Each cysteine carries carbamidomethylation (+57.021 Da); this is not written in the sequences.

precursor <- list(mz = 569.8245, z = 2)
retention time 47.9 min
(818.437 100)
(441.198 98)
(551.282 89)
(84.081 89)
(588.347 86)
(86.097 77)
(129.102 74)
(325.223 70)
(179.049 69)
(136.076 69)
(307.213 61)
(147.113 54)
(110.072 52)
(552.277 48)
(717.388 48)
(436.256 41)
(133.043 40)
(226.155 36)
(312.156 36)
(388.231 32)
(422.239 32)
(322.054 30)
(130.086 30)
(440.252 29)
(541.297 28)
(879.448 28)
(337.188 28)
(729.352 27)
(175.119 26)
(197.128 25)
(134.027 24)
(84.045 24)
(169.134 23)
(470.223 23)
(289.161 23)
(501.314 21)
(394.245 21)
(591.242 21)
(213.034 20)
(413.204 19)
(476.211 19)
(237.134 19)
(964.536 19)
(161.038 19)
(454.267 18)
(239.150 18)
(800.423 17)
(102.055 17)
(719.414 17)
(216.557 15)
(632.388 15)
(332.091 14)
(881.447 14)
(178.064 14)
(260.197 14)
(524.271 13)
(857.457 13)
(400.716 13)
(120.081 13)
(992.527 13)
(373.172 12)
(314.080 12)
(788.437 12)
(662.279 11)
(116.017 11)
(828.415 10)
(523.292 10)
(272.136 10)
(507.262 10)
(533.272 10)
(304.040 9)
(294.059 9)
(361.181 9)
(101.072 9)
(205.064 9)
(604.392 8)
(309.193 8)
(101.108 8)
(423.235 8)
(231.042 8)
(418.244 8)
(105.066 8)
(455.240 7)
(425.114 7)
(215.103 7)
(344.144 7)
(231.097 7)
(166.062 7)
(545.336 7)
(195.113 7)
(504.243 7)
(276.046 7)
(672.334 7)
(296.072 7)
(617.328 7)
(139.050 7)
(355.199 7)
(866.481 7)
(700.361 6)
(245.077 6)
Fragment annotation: y1 at 147.113, y2 at 260.197, y4 at 507.262, y7 at 800.423, y7²⁺ at 400.716, y8 at 857.457, b6 at 632.388, b7 at 719.414, b8 at 879.448, b9 at 992.527, y1-H2O at 129.102, y1-NH3 at 130.086, a6 at 604.392, a9 at 964.536, immonium K-NH3 at 84.081, immonium L/I at 86.097, immonium K at 101.108, immonium C(cam) at 133.043
Candidate sequences:
  (+26)-VRGPPVSCIK | outside chance
Measured neutral mass: 1137.634 Da

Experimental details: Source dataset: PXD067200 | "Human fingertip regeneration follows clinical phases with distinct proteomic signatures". Source organism: Homo sapiens. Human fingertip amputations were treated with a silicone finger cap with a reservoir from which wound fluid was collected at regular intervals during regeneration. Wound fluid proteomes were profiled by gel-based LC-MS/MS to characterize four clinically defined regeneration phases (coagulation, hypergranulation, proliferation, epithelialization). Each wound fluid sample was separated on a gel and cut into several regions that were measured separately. Recorded for this sample: material: wound fluid; clinical group: fingertip amputation wound; treatment: silicone finger cap. Proteolysis was carried out with trypsin. Instrument for these spectra: Q Exactive HF.